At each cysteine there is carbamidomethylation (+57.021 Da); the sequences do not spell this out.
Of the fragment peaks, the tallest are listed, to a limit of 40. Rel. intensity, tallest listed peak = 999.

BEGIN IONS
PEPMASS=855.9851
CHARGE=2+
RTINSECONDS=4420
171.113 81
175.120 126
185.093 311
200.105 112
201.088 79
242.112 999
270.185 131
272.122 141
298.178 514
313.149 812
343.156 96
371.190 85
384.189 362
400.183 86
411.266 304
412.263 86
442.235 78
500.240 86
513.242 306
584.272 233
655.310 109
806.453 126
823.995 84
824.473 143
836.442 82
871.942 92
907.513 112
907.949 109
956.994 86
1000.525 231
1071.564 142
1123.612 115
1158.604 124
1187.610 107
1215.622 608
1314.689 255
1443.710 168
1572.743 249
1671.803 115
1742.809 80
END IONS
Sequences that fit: no confident match
Precursor neutral mass: 1709.956 Da

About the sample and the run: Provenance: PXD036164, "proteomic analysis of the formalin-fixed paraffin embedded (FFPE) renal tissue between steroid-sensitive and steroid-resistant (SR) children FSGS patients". Sample from Homo sapiens. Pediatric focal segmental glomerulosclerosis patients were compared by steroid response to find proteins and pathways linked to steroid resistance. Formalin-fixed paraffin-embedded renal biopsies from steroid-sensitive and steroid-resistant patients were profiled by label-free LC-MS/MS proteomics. The sample: material: kidney biopsy, formalin-fixed paraffin-embedded; clinical group: focal segmental glomerulosclerosis (children). Peptides were generated by digestion with trypsin. Fragmentation: HCD; instrument: Q Exactive HF.